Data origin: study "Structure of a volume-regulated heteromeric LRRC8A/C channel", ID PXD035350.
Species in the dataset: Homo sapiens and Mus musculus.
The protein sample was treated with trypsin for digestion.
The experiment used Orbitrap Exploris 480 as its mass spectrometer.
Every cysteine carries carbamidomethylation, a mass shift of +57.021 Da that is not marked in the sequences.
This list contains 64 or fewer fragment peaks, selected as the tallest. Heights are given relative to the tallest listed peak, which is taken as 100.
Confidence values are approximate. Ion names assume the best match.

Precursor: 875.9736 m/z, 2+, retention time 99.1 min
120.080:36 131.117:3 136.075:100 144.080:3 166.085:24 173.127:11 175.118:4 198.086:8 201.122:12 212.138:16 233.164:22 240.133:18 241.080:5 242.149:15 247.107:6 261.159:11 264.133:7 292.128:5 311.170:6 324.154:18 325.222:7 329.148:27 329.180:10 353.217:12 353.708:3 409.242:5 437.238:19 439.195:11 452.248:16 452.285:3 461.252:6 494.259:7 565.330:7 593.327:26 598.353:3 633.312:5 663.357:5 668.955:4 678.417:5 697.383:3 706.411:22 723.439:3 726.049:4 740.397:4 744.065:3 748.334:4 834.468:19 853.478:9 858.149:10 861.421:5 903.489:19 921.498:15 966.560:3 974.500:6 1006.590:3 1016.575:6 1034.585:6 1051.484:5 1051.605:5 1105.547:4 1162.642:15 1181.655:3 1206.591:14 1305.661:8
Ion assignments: y1+ (166.085) | y2+ (329.148) | b2+ (261.159) | b6+ (697.383) | b8+ (853.478) | b9+ (966.560) | b11+ (1181.655) | y3-H2O+ (439.195) | a2+ (233.164) | int LQS-H2O (311.170) | int PPE (324.154) | int LQS (329.180) | int IPPE (437.238) | int PPEIG (494.259) | int PPEIGV (593.327) | imm. F (120.080) | imm. Y (136.075)
Possible sequences: {"FIPPEIGVLQSLQYF": "very likely, 90%"}
Modifications: none | Intensity explained: 47% | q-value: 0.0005 | Specificity: one end was not made by the enzyme | Order not shown by the fragments: F1-I2, P3-I6, G7-V8, Q10-S11, L12-Q13